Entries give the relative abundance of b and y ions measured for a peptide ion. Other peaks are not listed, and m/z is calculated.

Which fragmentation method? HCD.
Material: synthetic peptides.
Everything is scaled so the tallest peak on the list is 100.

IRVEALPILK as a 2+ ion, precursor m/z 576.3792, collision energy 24
147.113 [49] [y1+]
260.197 [61] [y2+]
270.192 [6] [b2+]
341.716 [4] [b6++]
373.281 [2] [y3+]
390.242 [57] [b7++]
446.784 [12] [b8++]
470.334 [29] [y4+]
498.303 [7] [b4+]
503.326 [13] [b9++]
519.837 [2] [y9++]
583.418 [2] [y5+]
654.455 [10] [y6+]
682.425 [66] [b6+]
779.477 [2] [b7+]
783.497 [2] [y7+]
882.566 [9] [y8+]
892.561 [100] [b8+]
1005.646 [76] [b9+]

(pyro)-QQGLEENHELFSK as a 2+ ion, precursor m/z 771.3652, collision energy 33
147.113 [66] [y1+]
234.145 [88] [y2+]
240.098 [51] [b2+]
297.119 [100] [b3+]
381.213 [46] [y3+]
410.203 [31] [b4+]
494.297 [25] [y4+]
502.246 [9] [y8++]
566.767 [7] [y9++]
623.340 [20] [y5+]
651.820 [18] [y11++]
760.399 [26] [y6+]
874.442 [19] [y7+]
919.390 [17] [b8+]
1003.484 [31] [y8+]
1048.433 [50] [b9+]
1132.527 [23] [y9+]
1161.517 [29] [b10+]
1302.632 [11] [y11+]
1308.585 [14] [b11+]

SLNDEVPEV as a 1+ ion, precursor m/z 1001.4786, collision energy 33
201.123 [31] [b2+]
247.129 [9] [y2+]
315.166 [15] [b3+]
344.182 [100] [y3+]
430.193 [36] [b4+]
443.250 [10] [y4+]
559.236 [24] [b5+]
658.304 [6] [b6+]

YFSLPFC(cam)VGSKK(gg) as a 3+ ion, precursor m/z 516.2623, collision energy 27
261.156 [6] [y1+]
311.139 [19] [b2+]
316.690 [3] [y5++]
389.251 [4] [y2+]
396.705 [6] [y6++]
398.171 [12] [b3+]
470.239 [2] [y7++]
476.283 [12] [y3+]
511.255 [7] [b4+]
518.766 [100] [y8++]
533.304 [54] [y4+]
575.308 [7] [y9++]
608.308 [7] [b5+]
618.824 [5] [y10++]
632.373 [31] [y5+]
692.358 [2] [y11++]
755.376 [4] [b6+]
792.403 [17] [y6+]
915.407 [3] [b7+]
939.472 [4] [y7+]
1036.524 [10] [y8+]

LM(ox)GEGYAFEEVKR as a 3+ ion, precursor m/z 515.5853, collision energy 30
175.119 [26] [y1+]
261.127 [14] [b2+]
303.214 [9] [y2+]
318.148 [3] [b3+]
330.687 [3] [y5++]
402.282 [18] [y3+]
404.222 [26] [y6++]
439.740 [29] [y7++]
504.212 [4] [b5+]
521.272 [15] [y8++]
531.325 [42] [y4+]
549.783 [40] [y9++]
614.304 [12] [y10++]
642.815 [100] [y11++]
660.367 [61] [y5+]
716.332 [40] [y12++]
738.313 [9] [b7+]
807.436 [64] [y6+]
878.473 [62] [y7+]
1041.536 [6] [y8+]
1098.558 [23] [y9+]
1284.622 [3] [y11+]

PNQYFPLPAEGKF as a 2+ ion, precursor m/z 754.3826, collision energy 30
166.086 [2] [y1+]
212.103 [45] [b2+]
294.181 [7] [y2+]
340.162 [70] [b3+]
351.203 [15] [y3+]
429.740 [2] [y8++]
480.245 [10] [y4+]
503.225 [31] [b4+]
551.282 [5] [y5+]
648.335 [100] [y6+]
650.293 [23] [b5+]
747.346 [6] [b6+]
761.419 [8] [y7+]
858.472 [84] [y8+]
860.430 [15] [b7+]
1005.540 [40] [y9+]
1028.520 [3] [b9+]
1168.604 [18] [y10+]
1296.662 [7] [y11+]
1410.705 [5] [y12+]

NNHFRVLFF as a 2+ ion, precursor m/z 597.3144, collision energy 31
166.086 [46] [y1+]
229.093 [17] [b2+]
313.155 [61] [y2+]
335.164 [43] [b5++]
366.152 [25] [b3+]
384.699 [71] [b6++]
441.241 [100] [b7++]
483.271 [80] [y7++]
513.220 [10] [b4+]
514.775 [36] [b8++]
540.293 [16] [y8++]
669.322 [18] [b5+]
681.408 [32] [y5+]
768.390 [29] [b6+]
828.477 [92] [y6+]
881.474 [52] [b7+]
965.536 [62] [y7+]
1028.542 [18] [b8+]

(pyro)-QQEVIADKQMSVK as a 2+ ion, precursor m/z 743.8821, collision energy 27
147.113 [21] [y1+]
240.098 [29] [b2+]
246.181 [8] [y2+]
333.213 [13] [y3+]
369.140 [87] [b3+]
453.739 [6] [y8++]
464.254 [9] [y4+]
468.209 [83] [b4+]
510.281 [24] [y9++]
559.816 [28] [y10++]
581.293 [28] [b5+]
592.312 [11] [y5+]
624.337 [14] [y11++]
652.330 [5] [b6+]
720.407 [25] [y6+]
835.434 [29] [y7+]
906.471 [100] [y8+]
1019.555 [70] [y9+]
1023.511 [7] [b9+]
1118.624 [7] [y10+]
1154.551 [5] [b10+]
1241.583 [4] [b11+]
1247.666 [3] [y11+]
1340.651 [3] [b12+]

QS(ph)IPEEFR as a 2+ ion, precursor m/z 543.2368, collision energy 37
175.119 [13] [y1+]
296.064 [3] [b2+]
322.187 [24] [y2+]
339.166 [42] [y5++]
451.230 [17] [y3+]
580.273 [23] [y4+]
677.325 [100] [y5+]
790.409 [7] [y6+]

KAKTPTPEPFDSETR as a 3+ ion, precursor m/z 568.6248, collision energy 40
175.119 [24] [y1+]
200.139 [10] [b2+]
263.671 [3] [b5++]
276.167 [51] [y2+]
314.195 [3] [b6++]
328.234 [9] [b3+]
362.721 [8] [b7++]
405.209 [4] [y3+]
426.198 [24] [y7++]
427.243 [4] [b8++]
429.282 [9] [b4+]
492.241 [73] [y4+]
526.335 [6] [b5+]
607.268 [55] [y5+]
627.382 [11] [b6+]
754.337 [50] [y6+]
851.389 [100] [y7+]
980.432 [5] [y8+]
1077.485 [11] [y9+]